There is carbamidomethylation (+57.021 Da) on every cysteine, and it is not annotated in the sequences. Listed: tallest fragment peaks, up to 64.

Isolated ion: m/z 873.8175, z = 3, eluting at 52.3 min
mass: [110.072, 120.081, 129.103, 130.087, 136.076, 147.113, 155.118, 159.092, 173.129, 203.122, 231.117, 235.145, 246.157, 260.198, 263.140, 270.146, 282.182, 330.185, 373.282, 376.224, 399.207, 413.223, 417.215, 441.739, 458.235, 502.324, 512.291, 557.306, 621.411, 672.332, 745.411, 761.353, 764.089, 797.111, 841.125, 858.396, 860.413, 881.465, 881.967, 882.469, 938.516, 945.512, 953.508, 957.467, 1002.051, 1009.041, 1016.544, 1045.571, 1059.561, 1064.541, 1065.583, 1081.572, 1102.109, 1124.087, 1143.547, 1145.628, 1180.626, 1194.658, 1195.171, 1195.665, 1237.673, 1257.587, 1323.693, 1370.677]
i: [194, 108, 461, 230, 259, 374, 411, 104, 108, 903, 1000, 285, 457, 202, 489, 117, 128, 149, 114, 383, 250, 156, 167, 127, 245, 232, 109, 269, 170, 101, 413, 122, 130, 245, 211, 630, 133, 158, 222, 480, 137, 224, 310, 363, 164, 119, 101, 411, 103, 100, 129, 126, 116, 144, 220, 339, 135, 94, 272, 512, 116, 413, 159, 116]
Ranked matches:
1) VMVSISLKFYKELQAHGADELLK	high
Mods: none
Elemental formula: C120H195N29O34S
Theoretical neutral mass: 2618.4142 Da
Precursor error: +6.3 ppm
Explained intensity: 61%
Bond coverage: 17 of 22
Ions assigned:
b(2)+	231.117
a(2)+	203.122
y(21)++ isotope	1195.665
y(8)+	882.469
y(1)-H2O+	129.103
y(7)+	745.411
y(18)++	1045.571
y(1)+	147.113
y(20)++	1145.628
y(9)+	953.508
y(21)++	1195.171
imm. Y	136.076
b(4)-H2O+	399.207
y(21)+++	797.111
y(4)+	502.324
y(1)-NH3+	130.087
y(16)++	945.512
y(15)++ isotope	881.967
y(2)+	260.198
imm. H	110.072
b(4)+	417.215
b(18)++	1002.051
y(12)+	1323.693
y(15)++	881.465
b(3)+	330.185
b(20)++	1124.087
b(21)++	1180.626
y(20)+++	764.089
y(8)++	441.739
y(10)+	1081.572
y(19)++	1102.109
y(3)+	373.282
b(5)-H2O+	512.291
imm. F	120.081
b(19)++	1059.561
y(10)-NH3+	1064.541
y(11)+	1194.658

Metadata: Source species: Homo sapiens. The sample was digested using trypsin. Acquired with HCD fragmentation.